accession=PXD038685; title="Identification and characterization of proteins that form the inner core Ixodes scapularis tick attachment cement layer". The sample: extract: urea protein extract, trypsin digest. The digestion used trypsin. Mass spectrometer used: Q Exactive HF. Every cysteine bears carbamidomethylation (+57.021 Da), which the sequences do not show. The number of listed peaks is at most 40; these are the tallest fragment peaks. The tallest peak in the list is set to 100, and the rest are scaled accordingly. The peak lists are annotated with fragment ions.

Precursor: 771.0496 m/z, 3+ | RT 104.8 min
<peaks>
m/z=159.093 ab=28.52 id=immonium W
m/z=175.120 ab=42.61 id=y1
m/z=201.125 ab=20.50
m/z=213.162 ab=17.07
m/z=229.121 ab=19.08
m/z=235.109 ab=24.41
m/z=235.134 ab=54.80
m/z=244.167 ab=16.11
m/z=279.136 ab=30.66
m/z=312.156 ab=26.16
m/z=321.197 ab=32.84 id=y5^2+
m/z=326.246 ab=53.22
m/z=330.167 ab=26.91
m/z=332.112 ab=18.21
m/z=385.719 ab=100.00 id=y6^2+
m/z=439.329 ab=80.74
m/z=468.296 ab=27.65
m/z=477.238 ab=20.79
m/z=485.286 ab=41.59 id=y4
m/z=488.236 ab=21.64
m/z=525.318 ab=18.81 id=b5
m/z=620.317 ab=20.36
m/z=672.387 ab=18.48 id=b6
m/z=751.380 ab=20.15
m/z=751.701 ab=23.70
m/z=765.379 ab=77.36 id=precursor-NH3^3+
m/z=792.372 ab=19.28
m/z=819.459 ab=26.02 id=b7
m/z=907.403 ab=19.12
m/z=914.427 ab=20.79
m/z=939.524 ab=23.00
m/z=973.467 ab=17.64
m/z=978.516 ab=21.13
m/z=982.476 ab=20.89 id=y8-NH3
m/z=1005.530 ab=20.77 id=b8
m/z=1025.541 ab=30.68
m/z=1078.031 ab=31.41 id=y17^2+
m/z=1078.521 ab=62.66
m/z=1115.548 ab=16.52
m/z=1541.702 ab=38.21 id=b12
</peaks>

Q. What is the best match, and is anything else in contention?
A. RPLSAFFWFCNDERPNVR, 99%

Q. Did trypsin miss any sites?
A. No missed sites.

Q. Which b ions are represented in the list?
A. b5, b6, b7, b8 and b12.